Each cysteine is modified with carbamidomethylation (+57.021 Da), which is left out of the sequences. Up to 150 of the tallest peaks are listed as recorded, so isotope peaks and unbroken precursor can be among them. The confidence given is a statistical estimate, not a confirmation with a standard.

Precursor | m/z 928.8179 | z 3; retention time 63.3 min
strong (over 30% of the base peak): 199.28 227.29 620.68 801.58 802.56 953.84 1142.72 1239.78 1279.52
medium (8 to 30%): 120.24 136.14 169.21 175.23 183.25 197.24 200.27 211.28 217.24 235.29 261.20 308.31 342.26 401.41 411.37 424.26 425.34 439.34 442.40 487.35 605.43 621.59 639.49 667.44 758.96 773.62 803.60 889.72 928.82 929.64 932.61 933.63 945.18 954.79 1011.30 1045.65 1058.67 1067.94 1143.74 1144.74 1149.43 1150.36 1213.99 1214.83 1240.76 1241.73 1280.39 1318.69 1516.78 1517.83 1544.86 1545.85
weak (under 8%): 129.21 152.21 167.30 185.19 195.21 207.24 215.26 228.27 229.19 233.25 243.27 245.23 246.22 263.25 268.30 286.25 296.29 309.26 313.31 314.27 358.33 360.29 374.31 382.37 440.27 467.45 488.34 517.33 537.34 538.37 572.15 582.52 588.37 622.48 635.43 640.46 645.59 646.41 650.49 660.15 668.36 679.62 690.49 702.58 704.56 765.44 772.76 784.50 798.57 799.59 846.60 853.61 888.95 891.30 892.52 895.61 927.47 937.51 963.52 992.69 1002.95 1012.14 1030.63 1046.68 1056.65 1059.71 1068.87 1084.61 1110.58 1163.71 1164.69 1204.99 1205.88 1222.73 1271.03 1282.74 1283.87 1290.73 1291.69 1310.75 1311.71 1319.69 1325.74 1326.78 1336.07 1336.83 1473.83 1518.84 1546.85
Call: IIMEYLDERFPHPPLMPVYPVAR as its M+1 isotope 0.65; or IIMEYLDER(cit)FPHPPLMPVYPVAR 0.05; or another sequence or form 0.30
A deamidated peptide is hard to tell from a heavier isotope of the unmodified one.
Neutral mass: 2783.432 Da (M+1 peak)
Ions assigned (top candidate): 175.23 [y1] | 442.40 [y4] | 605.43 [y5] | 801.58 [y7] | 401.41 [y7(2+)] | 932.61 [y8] | 1045.65 [y9] | 1142.72 [y10] | 1239.78 [y11] | 620.68 [y11(2+)] | 1473.83 [y13] | 953.84 [y16(2+)] | 1011.30 [y17(2+)] | 1067.94 [y18(2+)] | 1149.43 [y19(2+)] | 1213.99 [y20(2+)] | 1279.52 [y21(2+)] | 227.29 [b2] | 358.33 [b3] | 487.35 [b4] | 650.49 [b5] | 1163.71 [b9] | 1310.75 [b10] | 1544.86 [b12] | 425.34 [y4-NH3] | 588.37 [y5-NH3] | 784.50 [y7-NH3] | 1058.67 [y18-H2O(2+)] | 199.28 [a2] | 120.24 [immonium F] | 136.14 [immonium Y] | 802.56 [y7 iso1] | 933.63 [y8 iso1] | 1046.68 [y9 iso1] | 1143.74 [y10 iso1] | 1164.69 [b9 iso1] | 1240.76 [y11 iso1] | 1311.71 [b10 iso1] | 1545.85 [b12 iso1]

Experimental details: Sample from Escherichia coli. Sample conditions: material: cell pellet; medium: Mueller-Hinton II broth; time: overnight culture. Peptides were generated by digestion with trypsin. The peptide ions were fragmented by HCD; the mass spectrometer was Orbitrap Fusion Lumos. MS2 resolution: low (0.5 m/z tolerance).